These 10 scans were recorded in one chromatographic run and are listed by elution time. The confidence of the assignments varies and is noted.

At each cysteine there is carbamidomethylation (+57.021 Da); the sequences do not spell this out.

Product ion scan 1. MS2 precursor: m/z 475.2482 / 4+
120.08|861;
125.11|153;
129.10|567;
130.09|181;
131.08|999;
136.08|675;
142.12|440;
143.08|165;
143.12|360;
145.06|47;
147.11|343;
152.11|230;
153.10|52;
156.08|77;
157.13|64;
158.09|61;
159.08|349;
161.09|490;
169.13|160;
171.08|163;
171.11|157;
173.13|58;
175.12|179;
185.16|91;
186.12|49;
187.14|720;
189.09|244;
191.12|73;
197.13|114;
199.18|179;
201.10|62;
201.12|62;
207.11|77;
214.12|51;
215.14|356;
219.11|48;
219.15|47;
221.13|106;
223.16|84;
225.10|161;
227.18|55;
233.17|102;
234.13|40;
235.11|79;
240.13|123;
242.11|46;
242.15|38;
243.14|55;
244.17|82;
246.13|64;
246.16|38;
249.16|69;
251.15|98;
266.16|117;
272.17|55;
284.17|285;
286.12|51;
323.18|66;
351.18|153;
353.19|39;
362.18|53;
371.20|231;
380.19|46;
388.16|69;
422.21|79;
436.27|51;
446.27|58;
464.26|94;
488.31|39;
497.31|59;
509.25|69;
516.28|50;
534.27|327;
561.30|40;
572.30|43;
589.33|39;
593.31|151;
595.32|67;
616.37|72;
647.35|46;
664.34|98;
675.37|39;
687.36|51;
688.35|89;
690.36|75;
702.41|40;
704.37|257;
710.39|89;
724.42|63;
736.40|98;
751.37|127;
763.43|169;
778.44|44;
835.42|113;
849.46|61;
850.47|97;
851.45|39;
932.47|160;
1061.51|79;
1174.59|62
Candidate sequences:
1. LTSAGGVHIEPMGIYSHK at M+1 0.99
Bonds covered: 11 of 17
Neutral mass: 1896.964 Da (M+1 peak)
Assigned peaks: 187.14 [a2]; 136.08 [imm Y]; 129.10 [y1-H2O]; 215.14 [b2]; 147.11 [y1]; 534.27 [y4]; 284.17 [y2]; 704.37 [y6]; 371.20 [y3]; 130.09 [y1-NH3]; 932.47 [y8]; 351.18 [int(GGVH)]; 266.16 [y2-H2O]; 197.13 [b2-H2O]; 835.42 [y7]; 1061.51 [y9]; 388.16 [int(YSH)]; 1174.59 [y10]; 362.18 [int(HIE-H2O)]; 214.12 [int(GGV)]; 286.12 [int(PMG)]; 647.35 [y5]; 380.19 [int(HIE)]; 353.19 [y3-H2O]

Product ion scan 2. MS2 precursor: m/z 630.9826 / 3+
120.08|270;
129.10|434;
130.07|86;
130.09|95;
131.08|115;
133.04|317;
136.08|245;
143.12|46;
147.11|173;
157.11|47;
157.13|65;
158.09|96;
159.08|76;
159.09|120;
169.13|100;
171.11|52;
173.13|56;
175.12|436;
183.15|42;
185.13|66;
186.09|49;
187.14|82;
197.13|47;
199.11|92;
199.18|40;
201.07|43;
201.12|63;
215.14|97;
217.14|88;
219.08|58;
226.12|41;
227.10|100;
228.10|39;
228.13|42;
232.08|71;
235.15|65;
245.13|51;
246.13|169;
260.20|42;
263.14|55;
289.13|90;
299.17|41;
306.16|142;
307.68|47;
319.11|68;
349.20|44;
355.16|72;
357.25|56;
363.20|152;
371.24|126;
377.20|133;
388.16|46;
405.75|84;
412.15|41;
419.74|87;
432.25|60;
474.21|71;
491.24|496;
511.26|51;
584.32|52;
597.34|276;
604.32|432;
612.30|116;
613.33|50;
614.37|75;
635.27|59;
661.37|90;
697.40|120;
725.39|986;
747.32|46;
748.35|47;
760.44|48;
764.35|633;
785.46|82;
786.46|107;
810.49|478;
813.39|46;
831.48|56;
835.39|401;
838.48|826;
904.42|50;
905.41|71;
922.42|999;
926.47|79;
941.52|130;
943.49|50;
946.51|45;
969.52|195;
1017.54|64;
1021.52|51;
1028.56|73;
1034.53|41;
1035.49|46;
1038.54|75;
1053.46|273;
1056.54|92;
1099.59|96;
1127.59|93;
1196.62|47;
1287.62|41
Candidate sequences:
1. VTR(me)PEQLMSACINAMR 0.70
2. VTRPE(me)QLMSACINAMR 0.05
Neutral mass: 1889.926 Da
Assigned peaks for the first candidate: 922.42 [y8]; 725.39 [b6]; 838.48 [b7]; 764.35 [y6]; 491.24 [y4]; 810.49 [a7]; 175.12 [y1]; 604.32 [y5]; 835.39 [y7]; 133.04 [imm C(cam)]; 597.34 [b5]; 1053.46 [y9]; 969.52 [b8]; 363.20 [b6++]; 306.16 [y2]; 377.20 [y3]; 941.52 [a8]; 371.24 [b3]; 697.40 [a6]; 131.08 [int(SA-CO)]; 227.10 [int(PE)]; 158.09 [y1-NH3]; 1099.59 [a10]; 1127.59 [b10]; 199.11 [int(PE-CO)]; 289.13 [y2-NH3]; 217.14 [int(LM-CO)]; 419.74 [b7++]; 159.08 [int(SA)]; 1038.54 [b9-H2O]; 355.16 [int(PEQ)]; 232.08 [int(AC)]; 474.21 [y4-NH3]; 319.11 [int(SAC)]; 201.12 [b2]; 219.08 [int(MS)]; 173.13 [a2]; 245.13 [int(LM)]; 904.42 [y8-H2O]; 186.09 [int(NA)]; 157.11 [y1-H2O]; 747.32 [y6-NH3]; 388.16 [int(CIN)]; 201.07 [int(MS-H2O)]; 228.13 [int(IN)]; 1287.62 [b11]; 299.17 [b5++]

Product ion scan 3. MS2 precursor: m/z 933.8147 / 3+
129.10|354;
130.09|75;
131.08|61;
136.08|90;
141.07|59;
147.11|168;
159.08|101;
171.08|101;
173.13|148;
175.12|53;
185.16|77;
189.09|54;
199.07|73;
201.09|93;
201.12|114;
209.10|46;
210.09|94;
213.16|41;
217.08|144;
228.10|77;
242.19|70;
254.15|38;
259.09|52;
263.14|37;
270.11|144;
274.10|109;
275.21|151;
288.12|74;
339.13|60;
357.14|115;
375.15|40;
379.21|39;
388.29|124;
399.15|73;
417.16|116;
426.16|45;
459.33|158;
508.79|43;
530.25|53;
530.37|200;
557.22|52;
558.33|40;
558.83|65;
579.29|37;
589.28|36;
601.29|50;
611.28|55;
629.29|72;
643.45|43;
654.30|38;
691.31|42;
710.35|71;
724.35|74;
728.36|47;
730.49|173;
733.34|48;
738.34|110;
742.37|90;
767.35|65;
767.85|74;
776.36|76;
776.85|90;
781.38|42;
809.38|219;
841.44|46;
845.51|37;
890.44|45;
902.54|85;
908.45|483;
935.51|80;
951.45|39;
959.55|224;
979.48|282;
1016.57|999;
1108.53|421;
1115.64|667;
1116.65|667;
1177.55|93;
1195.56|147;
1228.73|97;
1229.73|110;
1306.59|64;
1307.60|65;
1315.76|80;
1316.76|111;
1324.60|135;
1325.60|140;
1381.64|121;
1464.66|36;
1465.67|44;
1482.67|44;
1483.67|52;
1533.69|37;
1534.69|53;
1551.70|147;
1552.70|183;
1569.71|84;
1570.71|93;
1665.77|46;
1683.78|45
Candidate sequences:
1. GTEEIAHAVAESEGTSIVGGGDSIAALKK at M+2 0.99
Bonds covered: 27 of 28
Neutral mass: 2798.422 Da (M+2 peak)
Assigned peaks: 1016.57 [y11]; 1116.65 [y12 isotope]; 1115.64 [y12]; 908.45 [b9]; 1108.53 [b11]; 129.10 [y1-H2O]; 979.48 [b10]; 959.55 [y10]; 809.38 [b8]; 530.37 [y5]; 1552.70 [b16-H2O isotope]; 730.49 [y7]; 147.11 [y1]; 459.33 [y4]; 275.21 [y2]; 173.13 [int(SI-CO)]; 1551.70 [b16-H2O]; 1195.56 [b12]; 217.08 [int(ES)]; 270.11 [b3-H2O]; 1325.60 [b13 isotope]; 1324.60 [b13]; 388.29 [y3]; 1381.64 [b14]; 417.16 [b4]; 201.12 [int(SI)]; 1316.76 [y14 isotope]; 1229.73 [y13 isotope]; 738.34 [b7]; 274.10 [int(SEG)]; 171.08 [int(TS-H2O)]; 159.08 [b2]; 1228.73 [y13]; 1570.71 [b16 isotope]; 1177.55 [b12-H2O]; 201.09 [int(AE)]; 776.85 [b16-H2O++ isotope]; 902.54 [y9]; 1569.71 [b16]; 1315.76 [y14]; 185.16 [int(IV-CO)]; 776.36 [b16-H2O++]; 130.09 [y1-NH3]; 288.12 [b3]; 399.15 [b4-H2O]; 199.07 [int(ES-H2O)]; 710.35 [a7]; 242.19 [int(LK)]; 1307.60 [b13-H2O isotope]; 558.83 [y12++ isotope]; 1306.59 [b13-H2O]; 131.08 [a2]; 141.07 [b2-H2O]; 189.09 [int(TS)]; 530.25 [b5]; 1483.67 [b15 isotope]; 259.09 [int(EE)]; 601.29 [b6]; 209.10 [int(AH)]; 890.44 [b9-H2O]; 1465.67 [b15-H2O isotope]; 1482.67 [b15]; 643.45 [y6]; 508.79 [y11++]; 691.31 [b14++]; 213.16 [int(IV)]; 375.15 [int(SEGT)]; 558.33 [y12++]; 379.21 [int(AHAV)]; 845.51 [y8]; 589.28 [b12-H2O++]; 1464.66 [b15-H2O]

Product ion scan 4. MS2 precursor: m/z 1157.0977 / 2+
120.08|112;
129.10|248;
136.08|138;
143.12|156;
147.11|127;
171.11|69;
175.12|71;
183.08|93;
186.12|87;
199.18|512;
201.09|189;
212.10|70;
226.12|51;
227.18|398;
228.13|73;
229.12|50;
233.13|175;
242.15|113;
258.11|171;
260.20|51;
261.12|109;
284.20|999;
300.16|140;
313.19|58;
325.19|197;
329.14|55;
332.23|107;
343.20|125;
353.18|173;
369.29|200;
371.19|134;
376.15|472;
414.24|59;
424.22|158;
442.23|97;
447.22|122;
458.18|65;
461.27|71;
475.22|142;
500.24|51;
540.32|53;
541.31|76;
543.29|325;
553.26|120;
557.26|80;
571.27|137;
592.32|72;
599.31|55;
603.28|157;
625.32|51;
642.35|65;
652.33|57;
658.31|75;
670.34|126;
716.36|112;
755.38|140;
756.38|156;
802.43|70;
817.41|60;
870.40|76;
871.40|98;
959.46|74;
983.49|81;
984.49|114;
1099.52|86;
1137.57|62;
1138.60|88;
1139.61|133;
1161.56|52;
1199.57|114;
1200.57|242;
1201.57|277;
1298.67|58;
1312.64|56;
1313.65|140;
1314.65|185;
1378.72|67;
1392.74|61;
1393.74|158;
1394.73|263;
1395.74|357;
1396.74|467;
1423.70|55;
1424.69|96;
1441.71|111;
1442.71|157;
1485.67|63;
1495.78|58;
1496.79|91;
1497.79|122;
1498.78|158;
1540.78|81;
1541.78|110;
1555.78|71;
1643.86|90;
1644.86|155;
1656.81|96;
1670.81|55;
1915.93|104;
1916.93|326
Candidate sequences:
1. LIGLPYDVQITDIDYMEGKK at M+2 0.50
2. LIGLPYDVQ(deam)ITDIDYMEGKK at M+1 0.50
Neutral mass: 2312.181 Da (M+2 peak)
Assigned peaks for the first candidate: 284.20 [b3]; 199.18 [a2]; 376.15 [int(PYD)]; 227.18 [b2]; 1201.57 [y10 2nd isotope]; 129.10 [y1-H2O]; 1200.57 [y10 isotope]; 1314.65 [y11 2nd isotope]; 603.28 [int(PYDVQ)]; 756.38 [y6 isotope]; 475.22 [int(PYDV)]; 1313.65 [y11 isotope]; 755.38 [y6]; 136.08 [imm Y]; 147.11 [y1]; 1199.57 [y10]; 984.49 [y8 isotope]; 716.36 [int(PYDVQI)]; 332.23 [y3]; 871.40 [y7 isotope]; 983.49 [y8]; 870.40 [y7]; 592.32 [y5]; 461.27 [y4]; 1312.64 [y11]

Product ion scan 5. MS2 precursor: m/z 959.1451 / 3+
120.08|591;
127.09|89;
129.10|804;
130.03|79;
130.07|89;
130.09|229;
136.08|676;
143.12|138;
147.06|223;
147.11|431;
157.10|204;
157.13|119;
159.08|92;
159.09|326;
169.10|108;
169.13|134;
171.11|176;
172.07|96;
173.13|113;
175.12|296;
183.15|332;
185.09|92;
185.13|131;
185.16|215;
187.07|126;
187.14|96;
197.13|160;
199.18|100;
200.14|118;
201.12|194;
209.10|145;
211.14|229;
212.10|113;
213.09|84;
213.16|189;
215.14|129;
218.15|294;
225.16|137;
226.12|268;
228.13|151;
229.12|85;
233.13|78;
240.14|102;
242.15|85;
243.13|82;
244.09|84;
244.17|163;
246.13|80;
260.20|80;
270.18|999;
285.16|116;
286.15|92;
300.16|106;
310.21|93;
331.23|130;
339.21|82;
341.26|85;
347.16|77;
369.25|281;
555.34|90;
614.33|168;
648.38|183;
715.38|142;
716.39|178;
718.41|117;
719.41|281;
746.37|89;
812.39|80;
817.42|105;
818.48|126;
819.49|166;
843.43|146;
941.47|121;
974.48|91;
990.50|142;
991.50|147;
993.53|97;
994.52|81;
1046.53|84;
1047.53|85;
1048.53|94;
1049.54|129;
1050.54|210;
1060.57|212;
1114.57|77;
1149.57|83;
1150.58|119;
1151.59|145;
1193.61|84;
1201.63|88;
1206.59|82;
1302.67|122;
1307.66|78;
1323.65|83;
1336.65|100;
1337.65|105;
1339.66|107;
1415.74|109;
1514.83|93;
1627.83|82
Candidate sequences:
1. GVIVWDDPM(ox)NLNGLGETGCIAANEIAK at M+2 0.55
2. GVIVWDDPM(ox)NLN(deam)GLGETGCIAANEIAK at M+1 0.30
3. GVIVWDDPM(ox)N(deam)LNGLGETGCIAANEIAK at M+1 0.05
Neutral mass: 2874.413 Da (M+2 peak)
Assigned peaks for the first candidate: 270.18 [b3]; 129.10 [a2]; 147.11 [y1]; 159.09 [imm W]; 218.15 [y2]; 369.25 [b4]; 130.09 [y1-NH3]; 157.10 [b2]; 201.12 [y2-NH3]; 716.39 [y7]; 228.13 [int(GLG)]; 331.23 [y3]; 200.14 [y2-H2O]; 285.16 [int(LNG)]; 300.16 [int(LGE)]; 1047.53 [y10 isotope]; 1046.53 [y10]

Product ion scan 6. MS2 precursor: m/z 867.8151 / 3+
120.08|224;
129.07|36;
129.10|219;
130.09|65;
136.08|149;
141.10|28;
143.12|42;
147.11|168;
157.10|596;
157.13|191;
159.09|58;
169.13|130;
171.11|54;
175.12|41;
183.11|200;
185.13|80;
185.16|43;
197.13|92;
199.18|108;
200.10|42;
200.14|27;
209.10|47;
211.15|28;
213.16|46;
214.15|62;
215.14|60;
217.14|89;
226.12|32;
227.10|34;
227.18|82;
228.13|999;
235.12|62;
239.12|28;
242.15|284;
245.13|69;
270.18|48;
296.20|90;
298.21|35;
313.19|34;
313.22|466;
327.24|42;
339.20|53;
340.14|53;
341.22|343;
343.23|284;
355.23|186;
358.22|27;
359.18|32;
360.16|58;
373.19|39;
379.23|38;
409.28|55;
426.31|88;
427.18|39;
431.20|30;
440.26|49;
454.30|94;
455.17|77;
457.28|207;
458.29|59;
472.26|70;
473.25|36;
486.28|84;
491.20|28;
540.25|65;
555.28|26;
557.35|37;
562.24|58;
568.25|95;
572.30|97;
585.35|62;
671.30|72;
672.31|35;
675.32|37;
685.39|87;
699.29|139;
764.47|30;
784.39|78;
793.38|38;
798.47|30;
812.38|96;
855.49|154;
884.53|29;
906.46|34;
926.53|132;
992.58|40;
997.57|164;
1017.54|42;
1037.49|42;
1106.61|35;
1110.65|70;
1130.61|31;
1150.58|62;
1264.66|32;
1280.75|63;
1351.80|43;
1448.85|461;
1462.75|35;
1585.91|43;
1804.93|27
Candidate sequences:
1. VGALLMIDMAHPAGLIAAGLLDNPVK at M+1 0.98
Bonds covered: 19 of 25
Neutral mass: 2600.423 Da (M+1 peak)
Assigned peaks: 228.13 [b3]; 157.10 [b2]; 313.22 [a4]; 1448.85 [y15]; 341.22 [b4]; 242.15 [int(GAL)]; 343.23 [y3]; 129.10 [a2]; 457.28 [y4]; 157.13 [int(AL-CO)]; 355.23 [int(GALL)]; 147.11 [y1]; 997.57 [y10]; 855.49 [y8]; 926.53 [y9]; 169.13 [int(PV-CO)]; 199.18 [int(LL-CO)]; 572.30 [y5]; 454.30 [b5]; 197.13 [int(PV)]; 217.14 [int(LM-CO)]; 685.39 [y6]; 227.18 [int(LL)]; 185.13 [int(AL)]; 455.17 [int(DMAH)]; 1110.65 [y11]; 245.13 [int(LM)]; 130.09 [y1-NH3]; 1280.75 [y13]; 585.35 [b6]; 235.12 [int(HP)]; 360.16 [int(MID)]; 171.11 [int(GL)]; 340.14 [int(MAH)]; 339.20 [int(PAGL)]; 440.26 [y4-NH3]; 209.10 [int(AH)]; 1351.80 [y14]; 1585.91 [y16]; 143.12 [int(GL-CO)]; 200.10 [int(AAG)]; 557.35 [a6]; 129.07 [int(GA)]; 298.21 [int(ALL)]; 313.19 [int(IAAG)]; 226.12 [int(PAG)]; 1130.61 [y22++]; 798.47 [y7]; 431.20 [int(IDMA)]; 491.20 [int(MIDM)]; 200.14 [a3]; 358.22 [int(LLM)]; 555.28 [y5-NH3]

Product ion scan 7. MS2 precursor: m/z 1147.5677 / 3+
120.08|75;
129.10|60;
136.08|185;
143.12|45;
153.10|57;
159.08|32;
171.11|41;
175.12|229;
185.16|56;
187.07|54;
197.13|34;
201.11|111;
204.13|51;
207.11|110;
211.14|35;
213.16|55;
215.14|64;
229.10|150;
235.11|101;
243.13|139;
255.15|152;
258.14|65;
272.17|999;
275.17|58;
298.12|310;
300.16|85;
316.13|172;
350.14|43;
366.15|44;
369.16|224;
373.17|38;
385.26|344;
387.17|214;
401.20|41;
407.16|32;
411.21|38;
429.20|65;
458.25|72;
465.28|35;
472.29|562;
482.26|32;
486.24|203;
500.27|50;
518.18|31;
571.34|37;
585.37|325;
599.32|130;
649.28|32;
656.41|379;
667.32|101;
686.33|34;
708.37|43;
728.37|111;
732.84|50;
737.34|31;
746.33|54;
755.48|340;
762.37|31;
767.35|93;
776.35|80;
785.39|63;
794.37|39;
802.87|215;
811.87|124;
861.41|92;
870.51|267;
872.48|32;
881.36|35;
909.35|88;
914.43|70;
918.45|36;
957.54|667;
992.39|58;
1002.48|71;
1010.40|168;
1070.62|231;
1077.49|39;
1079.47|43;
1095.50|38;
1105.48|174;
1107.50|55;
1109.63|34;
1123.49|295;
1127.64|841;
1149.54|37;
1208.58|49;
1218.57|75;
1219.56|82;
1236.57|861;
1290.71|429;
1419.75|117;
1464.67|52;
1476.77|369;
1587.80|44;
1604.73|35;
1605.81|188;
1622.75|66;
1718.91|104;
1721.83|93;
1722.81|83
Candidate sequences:
1. SFMYNEHTILPMSAVLEGEYGLSDVALSIPR at M+1 0.99
Bonds covered: 26 of 30
Neutral mass: 3439.681 Da (M+1 peak)
Assigned peaks: 272.17 [y2]; 1236.57 [b10]; 1127.64 [y11]; 957.54 [y9]; 472.29 [y4]; 1290.71 [y12]; 656.41 [y6]; 1476.77 [y14]; 385.26 [y3]; 755.48 [y7]; 585.37 [y5]; 298.12 [int(PMS-H2O)]; 1123.49 [b9]; 870.51 [y8]; 1070.62 [y10]; 175.12 [y1]; 802.87 [b14-H2O++]; 387.17 [int(PMSA)]; 486.24 [int(PMSAV)]; 1605.81 [y15]; 136.08 [imm Y]; 1105.48 [b9-H2O]; 316.13 [int(PMS)]; 1010.40 [b8]; 255.15 [y2-NH3]; 229.10 [int(PM)]; 243.13 [int(LE)]; 599.32 [int(PMSAVL)]; 811.87 [b14++]; 1419.75 [y13]; 201.11 [int(PM-CO)]; 207.11 [a2]; 1718.91 [y16]; 667.32 [b11++]; 235.11 [b2]; 767.35 [b13-H2O++]; 861.41 [b15++]; 909.35 [b7]; 300.16 [int(LEG)]; 1219.56 [b10-NH3]; 776.35 [b13++]; 120.08 [imm F]; 1218.57 [b10-H2O]; 1002.48 [b18-NH3++]; 1622.75 [b14]; 429.20 [int(LEGE)]; 258.14 [int(SAV)]; 215.14 [int(TI)]; 992.39 [b8-H2O]; 185.16 [int(VL-CO)]; 213.16 [int(VL)]; 187.07 [int(EG)]; 1464.67 [b12]; 732.84 [b12++]; 1208.58 [a10]; 143.12 [int(AV-CO)]; 1587.80 [y15-H2O]; 366.15 [b3]; 350.14 [int(GEY)]; 171.11 [int(AV)]; 373.17 [int(GLSD)]; 1095.50 [a9]; 211.14 [int(LP)]; 881.36 [a7]; 465.28 [int(HTIL)]; 1604.73 [b14-H2O]; 1109.63 [y11-H2O]; 197.13 [int(TI-H2O)]; 159.08 [int(SA)]; 407.16 [int(YNE)]

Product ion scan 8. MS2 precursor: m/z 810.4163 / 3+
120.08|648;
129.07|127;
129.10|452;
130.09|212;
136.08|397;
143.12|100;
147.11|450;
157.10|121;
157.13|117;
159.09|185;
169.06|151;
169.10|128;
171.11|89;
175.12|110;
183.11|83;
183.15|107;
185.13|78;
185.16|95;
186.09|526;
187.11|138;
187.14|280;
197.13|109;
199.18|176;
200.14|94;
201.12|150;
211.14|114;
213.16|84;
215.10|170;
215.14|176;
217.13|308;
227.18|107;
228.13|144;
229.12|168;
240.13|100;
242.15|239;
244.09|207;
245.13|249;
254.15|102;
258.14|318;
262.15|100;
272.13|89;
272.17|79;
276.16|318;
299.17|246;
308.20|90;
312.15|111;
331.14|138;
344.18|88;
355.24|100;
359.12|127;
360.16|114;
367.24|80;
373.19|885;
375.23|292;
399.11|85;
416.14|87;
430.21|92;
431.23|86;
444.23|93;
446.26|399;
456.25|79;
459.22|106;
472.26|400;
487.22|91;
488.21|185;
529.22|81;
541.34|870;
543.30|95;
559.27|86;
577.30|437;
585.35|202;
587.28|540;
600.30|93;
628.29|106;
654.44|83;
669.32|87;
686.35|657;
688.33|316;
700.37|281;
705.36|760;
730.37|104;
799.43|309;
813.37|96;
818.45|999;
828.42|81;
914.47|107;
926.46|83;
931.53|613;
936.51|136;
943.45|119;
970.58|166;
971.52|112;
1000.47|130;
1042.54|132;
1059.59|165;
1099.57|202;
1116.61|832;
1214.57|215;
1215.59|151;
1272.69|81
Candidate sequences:
1. VDPFQVLDQN(deam)GVGQLIQMAVEK 0.85
Error: -1.5 ppm
Bonds covered: 18 of 21
Neutral mass: 2428.227 Da
Assigned peaks: 818.45 [y7]; 373.19 [int(PFQ)]; 1116.61 [y10]; 705.36 [y6]; 686.35 [b6]; 120.08 [imm F]; 931.53 [y8]; 587.28 [b5]; 186.09 [int(GQ)]; 129.10 [y1-H2O]; 147.11 [y1]; 577.30 [y5]; 446.26 [y4]; 258.14 [y2-H2O]; 276.16 [y2]; 688.33 [y6-NH3]; 799.43 [b7]; 217.13 [int(PF-CO)]; 375.23 [y3]; 245.13 [int(PF)]; 299.17 [int(GQL)]; 242.15 [int(QL)]; 1214.57 [b11]; 130.09 [y1-NH3]; 244.09 [int(DQ)]; 488.21 [int(DPFQ)]; 199.18 [int(LI-CO)]; 215.10 [b2]; 229.12 [int(LD)]; 1059.59 [y9]; 201.12 [int(LD-CO)]; 228.13 [int(QV)]; 331.14 [int(QMA)]; 187.11 [a2]; 359.12 [int(DQN(deam))]; 157.10 [int(GV)]; 360.16 [int(DPF)]; 312.15 [b3]; 227.18 [int(LI)]; 459.22 [b4]; 143.12 [int(AV-CO)]; 355.24 [int(QLI)]; 185.16 [int(VL-CO)]; 200.14 [int(QV-CO)]; 444.23 [int(IQMA)]; 430.21 [int(QMAV)]; 171.11 [int(AV)]; 416.14 [int(DQN(deam)G)]; 669.32 [b6-NH3]; 431.23 [a4]; 213.16 [int(VL)]; 1272.69 [y12]; 456.25 [int(QVLD)]

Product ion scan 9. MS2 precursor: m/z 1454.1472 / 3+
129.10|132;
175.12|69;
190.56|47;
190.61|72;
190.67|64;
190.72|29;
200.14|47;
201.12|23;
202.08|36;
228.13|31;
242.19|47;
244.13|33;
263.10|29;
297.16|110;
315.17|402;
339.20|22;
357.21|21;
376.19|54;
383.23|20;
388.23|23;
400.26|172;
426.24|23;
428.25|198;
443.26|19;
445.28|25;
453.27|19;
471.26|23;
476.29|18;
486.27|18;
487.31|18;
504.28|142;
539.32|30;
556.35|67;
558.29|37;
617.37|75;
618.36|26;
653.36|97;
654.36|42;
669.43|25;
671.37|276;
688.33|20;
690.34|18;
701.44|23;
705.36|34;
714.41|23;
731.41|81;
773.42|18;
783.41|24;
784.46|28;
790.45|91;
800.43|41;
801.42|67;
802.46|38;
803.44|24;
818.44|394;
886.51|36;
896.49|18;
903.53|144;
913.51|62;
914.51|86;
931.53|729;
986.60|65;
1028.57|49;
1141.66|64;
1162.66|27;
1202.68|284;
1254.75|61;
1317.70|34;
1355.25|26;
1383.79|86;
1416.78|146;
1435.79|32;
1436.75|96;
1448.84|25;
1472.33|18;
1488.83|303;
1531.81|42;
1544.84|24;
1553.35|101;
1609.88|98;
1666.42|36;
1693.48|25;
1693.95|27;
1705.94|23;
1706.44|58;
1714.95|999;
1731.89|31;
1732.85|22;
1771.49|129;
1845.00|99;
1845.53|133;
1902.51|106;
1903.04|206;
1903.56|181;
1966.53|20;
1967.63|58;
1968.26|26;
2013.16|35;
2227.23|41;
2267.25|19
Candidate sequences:
1. ISNLKDFLPILEPAVQTGRPLLVIAEDVDSEALTTLVVNR at M+1 0.99
Bonds covered: 23 of 39
Neutral mass: 4359.420 Da (M+1 peak)
Assigned peaks: 1714.95 [y32++]; 931.53 [b8]; 315.17 [b3]; 818.44 [b7]; 1488.83 [y28++]; 1202.68 [y11]; 671.37 [b6]; 428.25 [b4]; 400.26 [a4]; 1416.78 [y13]; 903.53 [a8]; 504.28 [int(LKDF)]; 1771.49 [y33++]; 297.16 [b3-H2O]; 1553.35 [y29++]; 1609.88 [y30++]; 653.36 [b6-H2O]; 790.45 [a7]; 1383.79 [b12]; 914.51 [b8-NH3]; 175.12 [y1]; 801.42 [b7-NH3]; 556.35 [b5]; 986.60 [y9]; 1141.66 [b10]; 913.51 [b8-H2O]; 1254.75 [b11]; 1706.44 [y32-NH3++]; 376.19 [int(DFL)]; 1028.57 [b9]; 242.19 [int(LK)]; 200.14 [int(NL-CO)]; 1531.81 [y14]; 800.43 [b7-H2O]; 202.08 [int(SN)]; 1666.42 [y31++]; 1317.70 [y12]; 244.13 [int(KD)]; 228.13 [int(NL)]; 1731.89 [y16]; 539.32 [b5-NH3]; 263.10 [int(DF)]; 1355.25 [y25++]; 1544.84 [y29-NH3++]; 471.26 [int(NLKD)]; 388.23 [y3]; 1705.94 [y32-H2O++]; 201.12 [b2]; 701.44 [y6]; 357.21 [int(LKD)]; 2267.25 [y21]; 443.26 [int(SNLK)]; 453.27 [int(PILE)]; 1472.33 [b27++]; 487.31 [y4]

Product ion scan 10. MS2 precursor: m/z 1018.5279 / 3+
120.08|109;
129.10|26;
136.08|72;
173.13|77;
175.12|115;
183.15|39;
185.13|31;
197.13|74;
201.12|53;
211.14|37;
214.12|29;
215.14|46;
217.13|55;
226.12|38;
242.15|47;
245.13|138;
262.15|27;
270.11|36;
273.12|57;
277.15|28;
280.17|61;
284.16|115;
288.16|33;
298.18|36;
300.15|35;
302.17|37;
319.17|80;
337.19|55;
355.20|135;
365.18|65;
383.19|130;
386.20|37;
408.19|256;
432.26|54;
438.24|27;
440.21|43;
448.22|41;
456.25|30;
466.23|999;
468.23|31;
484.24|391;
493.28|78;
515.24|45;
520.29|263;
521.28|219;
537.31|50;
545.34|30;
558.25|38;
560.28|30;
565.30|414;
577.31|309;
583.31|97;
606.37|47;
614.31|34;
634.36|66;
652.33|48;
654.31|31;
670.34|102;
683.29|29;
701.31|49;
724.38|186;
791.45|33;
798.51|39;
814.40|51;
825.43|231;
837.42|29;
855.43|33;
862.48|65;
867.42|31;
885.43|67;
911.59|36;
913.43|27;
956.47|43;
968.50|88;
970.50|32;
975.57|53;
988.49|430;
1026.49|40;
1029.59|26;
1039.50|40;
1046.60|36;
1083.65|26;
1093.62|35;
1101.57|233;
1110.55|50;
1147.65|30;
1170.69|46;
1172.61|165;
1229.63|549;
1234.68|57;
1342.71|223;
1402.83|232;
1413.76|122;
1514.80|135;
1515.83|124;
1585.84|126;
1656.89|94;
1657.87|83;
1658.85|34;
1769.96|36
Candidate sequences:
1. VNETNPSGN(deam)IFFSPLSISTALAM(ox)VLLGSR at M+1 0.55
2. VNETNPSGNIFFSPLSISTALAM(ox)VLLGSR at M+2 0.30
Neutral mass: 3052.562 Da (M+1 peak)
Assigned peaks for the first candidate: 175.12 [y1]; 120.08 [imm F]; 319.17 [y3]; 862.48 [y8]; 1234.68 [y12]; 432.26 [y4]; 975.57 [y9]; 1170.69 [y12-CH4SO]; 558.25 [b5]; 1046.60 [y10]; 791.45 [y7]; 545.34 [y5]; 1147.65 [y11]; 214.12 [b2]; 262.15 [y2]; 1083.65 [y11-CH4SO]

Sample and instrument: Peptides were generated by digestion with trypsin. Data were collected with HCD fragmentation on Q Exactive HF.